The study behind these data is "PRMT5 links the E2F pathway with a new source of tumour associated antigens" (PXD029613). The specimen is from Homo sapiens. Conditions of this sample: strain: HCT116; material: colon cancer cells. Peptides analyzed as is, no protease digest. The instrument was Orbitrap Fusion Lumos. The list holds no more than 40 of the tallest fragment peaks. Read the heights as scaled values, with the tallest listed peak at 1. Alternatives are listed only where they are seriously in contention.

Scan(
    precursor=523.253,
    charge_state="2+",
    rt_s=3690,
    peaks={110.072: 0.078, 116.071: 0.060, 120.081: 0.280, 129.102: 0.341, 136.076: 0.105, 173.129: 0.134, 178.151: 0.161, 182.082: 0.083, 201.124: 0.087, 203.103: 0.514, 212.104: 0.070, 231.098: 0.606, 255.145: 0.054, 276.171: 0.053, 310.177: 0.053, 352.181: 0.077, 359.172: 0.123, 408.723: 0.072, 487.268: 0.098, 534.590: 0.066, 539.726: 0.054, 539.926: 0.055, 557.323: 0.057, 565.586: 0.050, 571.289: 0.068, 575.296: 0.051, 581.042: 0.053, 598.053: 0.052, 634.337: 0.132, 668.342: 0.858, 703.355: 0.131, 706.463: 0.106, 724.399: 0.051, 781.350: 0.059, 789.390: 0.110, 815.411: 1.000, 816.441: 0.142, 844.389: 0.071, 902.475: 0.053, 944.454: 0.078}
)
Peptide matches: {"TEFPNFKY": "99%"}
Mods: none
Monoisotopic mass: 1044.4916 Da
Bonds covered: 6 of 7
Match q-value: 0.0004
Protein's organism: Homo sapiens
Precursor neutral mass: 1044.491 Da
Assignments:
mz,ion
182.08,y1
310.18,y2
571.29,y4
668.34,y5
815.41,y6
944.45,y7
231.10,b2
203.10,a2
212.10,PN internal
276.17,FK internal
359.17,FPN internal
487.27,PNFK internal
120.08,F immonium
136.08,Y immonium